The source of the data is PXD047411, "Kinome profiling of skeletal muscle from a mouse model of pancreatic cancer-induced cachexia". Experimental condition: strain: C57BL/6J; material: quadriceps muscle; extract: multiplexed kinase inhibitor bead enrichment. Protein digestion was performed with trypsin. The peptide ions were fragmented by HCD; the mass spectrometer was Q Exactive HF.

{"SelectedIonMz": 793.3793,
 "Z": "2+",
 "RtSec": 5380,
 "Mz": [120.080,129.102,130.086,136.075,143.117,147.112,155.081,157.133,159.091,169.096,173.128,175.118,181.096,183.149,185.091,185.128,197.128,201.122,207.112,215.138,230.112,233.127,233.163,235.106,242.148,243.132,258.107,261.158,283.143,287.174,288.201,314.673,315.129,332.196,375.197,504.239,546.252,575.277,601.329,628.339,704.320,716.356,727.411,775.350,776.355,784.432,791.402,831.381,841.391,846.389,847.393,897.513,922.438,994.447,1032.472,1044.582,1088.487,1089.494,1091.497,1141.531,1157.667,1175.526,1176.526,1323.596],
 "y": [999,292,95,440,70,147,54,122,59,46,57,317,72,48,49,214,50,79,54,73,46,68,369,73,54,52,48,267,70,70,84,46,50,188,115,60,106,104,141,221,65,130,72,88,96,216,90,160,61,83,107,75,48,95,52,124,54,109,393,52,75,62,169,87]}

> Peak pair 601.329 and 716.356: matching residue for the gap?
The residue mass of aspartate (D) is 115.027, which matches the gap of 115.027.

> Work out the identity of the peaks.
- y1, 175.118
- y2, 288.201
- y5, 601.329
- y6, 716.356
- y7, 831.381
- y8, 994.447
- y9, 1091.497
- y9^2, 546.252
- b2, 185.128
- b3, 332.196
- a2, 157.133
- internal-SP, 185.091
- internal-EL-CO, 215.138
- internal-LF-CO, 233.163
- internal-EL, 243.132
- internal-LF, 261.158
- imm F, 120.080
- imm Y, 136.075

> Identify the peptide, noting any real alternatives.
{"ALFYPYN[Deamidated]DSPELR": "99%"}

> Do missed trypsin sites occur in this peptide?
It has none.

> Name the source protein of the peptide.
Nebulin (Neb, A0A571BF58), residues 211 to 223; the same sequence is also encoded elsewhere (other genes: 1).

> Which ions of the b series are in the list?
b2 and b3.